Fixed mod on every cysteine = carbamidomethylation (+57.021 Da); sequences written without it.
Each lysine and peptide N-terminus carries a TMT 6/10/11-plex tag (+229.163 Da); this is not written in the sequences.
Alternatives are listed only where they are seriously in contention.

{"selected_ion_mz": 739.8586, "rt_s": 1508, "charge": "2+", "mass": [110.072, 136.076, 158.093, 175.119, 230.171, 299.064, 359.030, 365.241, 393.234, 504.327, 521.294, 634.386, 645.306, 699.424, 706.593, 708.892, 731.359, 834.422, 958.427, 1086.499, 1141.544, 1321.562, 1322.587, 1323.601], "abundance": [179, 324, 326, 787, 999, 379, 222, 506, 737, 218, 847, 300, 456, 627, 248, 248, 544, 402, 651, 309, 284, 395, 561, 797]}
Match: YQPSEYGSYR
Confidence: very strong
Modifications: only the fixed ones
Chemical formula: C64[13C]4H96N15[15N]O21
Explained intensity: 58%
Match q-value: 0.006
Protein match: Sodium-dependent proline transporter (Slc6a7, Q6PGE7)
Protein positions: 521-530
Taxon: Mus musculus
Precursor neutral mass: 1477.703 Da
Marked peaks: [(136.076, "imm Y"), (158.093, "y1-17"), (175.119, "y1"), (230.171, "tag ion"), (365.241, "a1"), (393.234, "b1"), (521.294, "b2"), (645.306, "y5"), (834.422, "b5"), (958.427, "y8"), (1086.499, "y9"), (1141.544, "b8")]

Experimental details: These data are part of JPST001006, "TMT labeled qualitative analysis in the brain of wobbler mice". The sample was taken from Mus musculus. The digest was prepared with trypsin. Data were collected on Q Exactive.